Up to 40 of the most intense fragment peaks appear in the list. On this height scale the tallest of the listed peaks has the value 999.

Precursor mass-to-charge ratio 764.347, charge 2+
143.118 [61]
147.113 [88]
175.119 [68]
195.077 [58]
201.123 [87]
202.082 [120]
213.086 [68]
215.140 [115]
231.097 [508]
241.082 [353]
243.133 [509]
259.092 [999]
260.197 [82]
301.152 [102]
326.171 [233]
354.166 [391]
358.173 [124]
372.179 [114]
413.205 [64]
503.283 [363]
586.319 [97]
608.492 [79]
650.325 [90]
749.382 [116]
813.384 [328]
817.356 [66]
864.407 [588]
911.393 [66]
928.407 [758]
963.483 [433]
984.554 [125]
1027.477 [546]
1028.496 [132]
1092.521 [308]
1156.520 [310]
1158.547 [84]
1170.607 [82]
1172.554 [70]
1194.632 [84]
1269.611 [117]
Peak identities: 147.113 (y1 +K), 260.197 (y2 +I), 503.283 (y5 +GGE), 650.325 (y6 +M[+15.9949]), 813.384 (y7 +Y), 928.407 (y8 +D), 1027.477 (y9 +V), 1156.520 (y10 +E), 1269.611 (y11 +I), 259.092 (b2 +EE), 372.179 (b3 +I), 586.319 (y6-CH4SO), 749.382 (y7-CH4SO), 864.407 (y8-CH4SO), 963.483 (y9-CH4SO), 1092.521 (y10-CH4SO), 241.082 (b2-H2O), 354.166 (b3-H2O), 231.097 (a2), 215.140 (int. EI-CO), 243.133 (int. EI)
Candidate peptides:
1. EEIEVDYM[+15.9949]GGEIK (prob. 0.99)
Modifications: oxidation on M8 | Chemical formula: C65H102N14O26S | Monoisotopic mass: 1526.6810 Da | Backbone bonds with an ion: 9 of 12 | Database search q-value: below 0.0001 | Protein: Beta sliding clamp (dnaN, Q6MRS0) | Organism: Bdellovibrio bacteriovorus | Observed mass: 1526.679 Da | Order not shown by the fragments: G9-E11

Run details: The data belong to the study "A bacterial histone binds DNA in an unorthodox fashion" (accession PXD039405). Sample details: organism: Bdellovibrio bacteriovorus; material: cells; extract: whole cell extract; method: Q Exactive, HCD, 120 min gradient. Protease for the digest: trypsin. Which fragmentation method? HCD.